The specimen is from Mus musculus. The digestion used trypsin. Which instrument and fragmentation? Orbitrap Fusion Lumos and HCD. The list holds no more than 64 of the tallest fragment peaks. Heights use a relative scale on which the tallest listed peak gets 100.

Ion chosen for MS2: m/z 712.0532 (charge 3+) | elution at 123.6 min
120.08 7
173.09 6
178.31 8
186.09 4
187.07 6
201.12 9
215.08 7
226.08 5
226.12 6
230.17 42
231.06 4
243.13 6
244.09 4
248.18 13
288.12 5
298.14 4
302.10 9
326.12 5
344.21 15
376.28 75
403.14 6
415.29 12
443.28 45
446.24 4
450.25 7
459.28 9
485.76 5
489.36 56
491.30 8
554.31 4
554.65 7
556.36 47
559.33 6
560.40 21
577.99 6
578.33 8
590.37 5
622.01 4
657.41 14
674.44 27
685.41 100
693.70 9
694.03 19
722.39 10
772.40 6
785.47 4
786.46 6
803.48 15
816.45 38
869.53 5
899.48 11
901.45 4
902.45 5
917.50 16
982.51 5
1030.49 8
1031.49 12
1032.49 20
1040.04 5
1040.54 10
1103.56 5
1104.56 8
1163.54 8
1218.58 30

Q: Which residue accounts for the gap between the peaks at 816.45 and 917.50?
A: It works out to 101.05, which fits threonine (T) (residue mass 101.05).

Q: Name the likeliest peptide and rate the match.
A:
  (tmt)-NVLEMTADDLENALK(tmt), probability 99%

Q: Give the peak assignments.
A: 173.09 = TA internal, 186.09 = NA internal, 187.07 = AD internal, 226.08 = EN-H2O internal, 230.17 = cleaved tag, 231.06 = DD internal, 243.13 = LE internal, 244.09 = EN internal, 288.12 = TAD internal, 302.10 = ADD internal, 344.21 = b1, 376.28 = y1, 403.14 = TADD internal, 415.29 = a2, 443.28 = b2, 489.36 = y2, 556.36 = b3, 560.40 = y3, 657.41 = y4-NH3, 674.44 = y4, 685.41 = b4, 785.47 = y5-H2O, 786.46 = y5-NH3, 803.48 = y5, 816.45 = b5, 899.48 = b6-H2O, 917.50 = b6, 1103.56 = b8, 1218.58 = b9

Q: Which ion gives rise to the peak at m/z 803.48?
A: You are looking at y5 at m/z 803.48, which corresponds to the last 5 residues (ENALK), charge 1+.

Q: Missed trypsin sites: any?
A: No, none.

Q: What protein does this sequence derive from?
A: UDP-glucuronosyltransferase 1A7 (Ugt1a7, Q6ZQM8), residues 412 to 426 (other genes whose proteins hold it: 10).

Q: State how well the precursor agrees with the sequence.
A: The calculated value is m/z 712.0537, and the resulting error is -0.7 ppm.